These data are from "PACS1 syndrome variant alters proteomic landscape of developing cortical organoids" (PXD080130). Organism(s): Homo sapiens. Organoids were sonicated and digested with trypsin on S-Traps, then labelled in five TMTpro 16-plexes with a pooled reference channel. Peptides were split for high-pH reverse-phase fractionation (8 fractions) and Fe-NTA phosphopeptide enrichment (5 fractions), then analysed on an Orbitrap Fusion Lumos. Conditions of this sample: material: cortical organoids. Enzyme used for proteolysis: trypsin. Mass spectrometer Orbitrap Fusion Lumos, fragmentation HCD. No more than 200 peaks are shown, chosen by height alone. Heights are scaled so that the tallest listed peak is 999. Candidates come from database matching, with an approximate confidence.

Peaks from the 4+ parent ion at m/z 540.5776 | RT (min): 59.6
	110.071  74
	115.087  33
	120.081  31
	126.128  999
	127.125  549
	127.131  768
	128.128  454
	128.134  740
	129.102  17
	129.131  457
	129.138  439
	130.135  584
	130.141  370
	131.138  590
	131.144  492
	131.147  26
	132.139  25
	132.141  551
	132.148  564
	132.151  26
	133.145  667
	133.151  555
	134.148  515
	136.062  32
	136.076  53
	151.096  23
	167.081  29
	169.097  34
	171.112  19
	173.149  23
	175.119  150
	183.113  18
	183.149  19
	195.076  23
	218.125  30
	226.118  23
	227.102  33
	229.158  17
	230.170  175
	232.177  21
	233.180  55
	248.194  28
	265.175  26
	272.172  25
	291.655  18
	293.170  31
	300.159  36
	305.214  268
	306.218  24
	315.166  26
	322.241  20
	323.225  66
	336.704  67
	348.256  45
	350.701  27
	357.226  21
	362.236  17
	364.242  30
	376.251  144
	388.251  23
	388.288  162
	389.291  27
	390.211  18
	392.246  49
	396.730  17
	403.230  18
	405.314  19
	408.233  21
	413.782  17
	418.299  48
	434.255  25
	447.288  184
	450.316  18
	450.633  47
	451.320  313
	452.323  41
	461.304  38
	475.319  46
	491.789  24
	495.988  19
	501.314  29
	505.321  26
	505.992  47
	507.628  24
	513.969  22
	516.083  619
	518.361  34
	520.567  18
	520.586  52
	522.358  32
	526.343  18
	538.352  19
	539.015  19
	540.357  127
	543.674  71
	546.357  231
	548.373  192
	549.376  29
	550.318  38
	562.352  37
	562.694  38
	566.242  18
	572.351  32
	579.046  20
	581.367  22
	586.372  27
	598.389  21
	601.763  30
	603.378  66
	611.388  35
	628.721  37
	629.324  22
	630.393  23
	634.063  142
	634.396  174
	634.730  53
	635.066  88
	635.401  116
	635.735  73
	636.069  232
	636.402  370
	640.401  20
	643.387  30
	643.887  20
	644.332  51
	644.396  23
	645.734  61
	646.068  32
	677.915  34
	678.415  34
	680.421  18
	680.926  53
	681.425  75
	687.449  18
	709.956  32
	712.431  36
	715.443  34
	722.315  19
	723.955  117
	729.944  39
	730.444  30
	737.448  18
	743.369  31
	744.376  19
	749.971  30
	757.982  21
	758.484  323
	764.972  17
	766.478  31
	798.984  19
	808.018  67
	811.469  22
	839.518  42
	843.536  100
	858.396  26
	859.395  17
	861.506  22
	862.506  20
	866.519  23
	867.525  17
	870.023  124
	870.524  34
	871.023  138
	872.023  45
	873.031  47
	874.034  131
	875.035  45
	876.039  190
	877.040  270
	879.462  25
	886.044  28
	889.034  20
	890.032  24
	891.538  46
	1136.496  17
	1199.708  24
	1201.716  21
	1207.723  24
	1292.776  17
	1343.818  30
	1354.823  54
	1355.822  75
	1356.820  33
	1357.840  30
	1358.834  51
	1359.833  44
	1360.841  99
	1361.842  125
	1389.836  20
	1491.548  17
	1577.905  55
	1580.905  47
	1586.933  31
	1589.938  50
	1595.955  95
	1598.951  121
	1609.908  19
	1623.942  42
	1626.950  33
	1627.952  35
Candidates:
#1 [+304.2071]-AAVPS[+79.9663]VNK[+304.2071]RPK[+304.2071], 99%
Molecular formula: C75[13C]21H167N20[15N]6O26P | Calculated monoisotopic mass: 2158.2809 Da | Precursor error: +0.2 ppm | Matched intensity: 62% | Backbone bonds with an ion: 6 of 10 | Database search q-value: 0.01 | Protein match: Protein MANBAL (MANBAL, Q9NQG1)
Fragment ions: 451.320: y1 +K[+304.2071]; 548.373: y2 +P; 450.633: y6^3; 376.251: b1 +[+304.2071]-A; 447.288: b2 +A; 546.357: b3 +V; 687.449: y3-NH3; 709.956: y7-H3PO4^2; 758.484: y8-H3PO4^2; 808.018: y9-H3PO4^2; 843.536: y10-H3PO4^2; 712.431: b5-H3PO4; 1357.840: b8-H3PO4; 348.256: a1; 518.361: a3; 516.083: p-H3PO4^4; 305.214: cleaved tag; 126.128: tag reporter; 127.125: tag reporter; 127.131: tag reporter; 128.128: tag reporter; 128.134: tag reporter; 129.131: tag reporter; 129.138: tag reporter; 130.135: tag reporter; 130.141: tag reporter; 131.138: tag reporter; 131.144: tag reporter; 131.147: tag reporter; 132.139: tag reporter; 132.141: tag reporter; 132.148: tag reporter; 132.151: tag reporter; 133.145: tag reporter; 133.151: tag reporter; 134.148: tag reporter; 306.218: cleaved tag M+1; 452.323: y1 M+1; 549.376: y2 M+1